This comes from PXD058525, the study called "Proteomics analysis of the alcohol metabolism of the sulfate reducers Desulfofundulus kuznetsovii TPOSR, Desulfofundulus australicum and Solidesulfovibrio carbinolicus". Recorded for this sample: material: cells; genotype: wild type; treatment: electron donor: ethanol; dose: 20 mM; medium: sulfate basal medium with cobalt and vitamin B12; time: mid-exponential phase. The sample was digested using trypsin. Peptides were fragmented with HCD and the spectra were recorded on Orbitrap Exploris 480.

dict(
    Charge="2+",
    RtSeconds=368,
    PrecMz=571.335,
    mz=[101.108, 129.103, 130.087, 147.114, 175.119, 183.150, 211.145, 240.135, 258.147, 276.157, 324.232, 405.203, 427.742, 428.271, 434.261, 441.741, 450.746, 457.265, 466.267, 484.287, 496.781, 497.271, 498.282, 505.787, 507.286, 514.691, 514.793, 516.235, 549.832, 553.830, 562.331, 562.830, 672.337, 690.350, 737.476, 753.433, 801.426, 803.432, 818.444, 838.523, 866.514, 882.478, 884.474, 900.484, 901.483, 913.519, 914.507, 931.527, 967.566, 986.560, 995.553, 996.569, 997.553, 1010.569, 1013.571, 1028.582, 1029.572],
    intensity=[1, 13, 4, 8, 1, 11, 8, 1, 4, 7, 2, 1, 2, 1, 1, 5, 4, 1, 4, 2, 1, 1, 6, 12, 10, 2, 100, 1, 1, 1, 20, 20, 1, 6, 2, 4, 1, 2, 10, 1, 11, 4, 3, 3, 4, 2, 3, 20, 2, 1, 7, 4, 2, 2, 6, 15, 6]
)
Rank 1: LPLKREEEK - confident, 99%
Molecular formula: C50H88N14O16; Bonds covered: 7 of 8; Protein match: Heterodisulfide reductase subunit E (C3Y92_17690, A0A4P6HNY6); Location: 387-395
Marked peaks:
147.11 y1
276.16 y2
405.20 y3
690.35 y5
818.44 y6
931.53 y7
466.27 y7++
1028.58 y8
514.79 y8++
211.15 b2
324.23 b3
737.48 b6
866.51 b7
995.55 b8
498.28 b8++
129.10 y1-H2O
130.09 y1-NH3
258.15 y2-H2O
516.24 y4-H2O
672.34 y5-H2O
913.52 y7-H2O
914.51 y7-NH3
457.27 y7-H2O++
1010.57 y8-H2O
505.79 y8-H2O++
183.15 a2
838.52 a7
967.57 a8
562.33 parent-H2O++
753.43 int(PLKREE)
101.11 imm K
562.83 parent-H2O++ isotope